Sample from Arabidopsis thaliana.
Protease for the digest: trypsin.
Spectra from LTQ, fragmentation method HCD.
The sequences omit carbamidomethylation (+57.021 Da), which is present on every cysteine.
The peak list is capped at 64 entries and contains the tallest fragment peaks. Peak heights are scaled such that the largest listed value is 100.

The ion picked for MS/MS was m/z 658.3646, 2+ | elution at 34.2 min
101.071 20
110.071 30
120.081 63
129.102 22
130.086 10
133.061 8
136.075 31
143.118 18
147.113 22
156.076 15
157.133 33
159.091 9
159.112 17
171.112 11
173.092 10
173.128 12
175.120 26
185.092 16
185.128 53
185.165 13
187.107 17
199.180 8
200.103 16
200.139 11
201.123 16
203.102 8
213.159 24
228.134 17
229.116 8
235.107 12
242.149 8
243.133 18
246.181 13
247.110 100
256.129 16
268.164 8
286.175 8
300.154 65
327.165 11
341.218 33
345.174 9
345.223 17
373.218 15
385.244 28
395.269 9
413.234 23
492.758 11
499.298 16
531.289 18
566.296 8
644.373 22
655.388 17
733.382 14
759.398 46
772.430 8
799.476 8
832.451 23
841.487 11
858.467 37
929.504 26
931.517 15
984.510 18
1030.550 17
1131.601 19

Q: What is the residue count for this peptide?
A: 13 residues in total.

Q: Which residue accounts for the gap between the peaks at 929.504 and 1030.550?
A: Between the peaks lies a gap of 101.046, matching threonine (T), for which the residue mass is 101.048.

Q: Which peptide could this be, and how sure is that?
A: IATTAVDIADVAR 99%

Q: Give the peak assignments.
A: DIA internal (300.154), b2 (185.128), y7 (759.398), y8 (858.467), a2 (157.133), y1 (175.120), y9 (929.504), y6 (644.373), y11 (1131.601), y5 (531.289), y3 (345.223), y10 (1030.550), ATTA internal (345.174), b3 (286.175), b3-H2O (268.164), y11²⁺ (566.296)